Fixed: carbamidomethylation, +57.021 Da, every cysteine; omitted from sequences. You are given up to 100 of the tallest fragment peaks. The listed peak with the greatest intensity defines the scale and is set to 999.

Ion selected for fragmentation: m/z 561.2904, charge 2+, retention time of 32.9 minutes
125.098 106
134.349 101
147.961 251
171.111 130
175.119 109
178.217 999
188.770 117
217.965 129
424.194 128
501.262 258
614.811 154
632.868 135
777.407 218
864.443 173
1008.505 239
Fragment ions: 175.119 -> y1+ +R | 777.407 -> y5+ | 864.443 -> y6+ +S | 1008.505 -> y8+ +GS | 171.111 -> b2+ +LG
Peptide call: LGSSCK(gg)ISR [firm, 99%]
Mods: a diglycine remnant of ubiquitin on K6
Elemental formula: C44H80N16O16S
Precursor mass error: +0.3 ppm
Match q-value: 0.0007
Organism: Homo sapiens
Neutral mass: 1120.566 Da
Order not shown by the fragments: C5-S8

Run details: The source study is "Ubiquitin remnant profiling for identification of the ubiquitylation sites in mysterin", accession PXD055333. Organism(s): Homo sapiens. Experimental condition: strain: HEK293T; material: cells; genotype: mysterin RING finger mutant (H4014N) overexpression; extract: K-ε-GG ubiquitin remnant peptide enrichment. Digestion enzyme: trypsin. The measurements used Orbitrap Fusion Lumos as the mass spectrometer and HCD for fragmentation.